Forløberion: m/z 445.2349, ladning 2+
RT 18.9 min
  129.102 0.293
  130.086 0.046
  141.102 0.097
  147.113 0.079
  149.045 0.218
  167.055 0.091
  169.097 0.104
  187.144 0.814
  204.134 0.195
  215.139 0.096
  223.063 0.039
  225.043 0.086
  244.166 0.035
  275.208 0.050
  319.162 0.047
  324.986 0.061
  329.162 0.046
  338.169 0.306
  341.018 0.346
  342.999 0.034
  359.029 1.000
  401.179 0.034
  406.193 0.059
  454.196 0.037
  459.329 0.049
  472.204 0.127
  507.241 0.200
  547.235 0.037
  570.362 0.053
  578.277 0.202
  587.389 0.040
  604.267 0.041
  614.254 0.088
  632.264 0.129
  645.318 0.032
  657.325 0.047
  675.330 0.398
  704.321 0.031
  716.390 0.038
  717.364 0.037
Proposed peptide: TIPATSDGK, 99%
Elemental formula: C37H64N10O15 | Precursor error: -0.0 ppm | Matched intensity: 55% | Bond coverage: 7 of 8 | Protein: Photosystem II cytochrome c550 (psbV, A0A6B7IKI5) | Position in protein: 31-39 | Order not fixed by the main ion series: T1-I2
Peak labels: 187.14: a_2, 675.33: y_7, 338.17: y_7^2, 129.10: y_1-18, 578.28: y_6, 507.24: y_5, 204.13: y_2, 472.20: internal PATSD, 169.10: internal PA, 141.10: internal PA-28, 215.14: b_2, 147.11: y_1, 406.19: y_4, 657.33: y_7-18, 319.16: y_3, 130.09: y_1-17, 329.16: y_7-18^2

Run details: Recorded for this sample: organism: Undaria pinnatifida; medium: Provasoli enriched seawater; extract: acid-extracted histones, in-gel trypsin digest; method: Orbitrap Astral, data-dependent acquisition. The protease used was trypsin. Peptide fragmentation: HCD.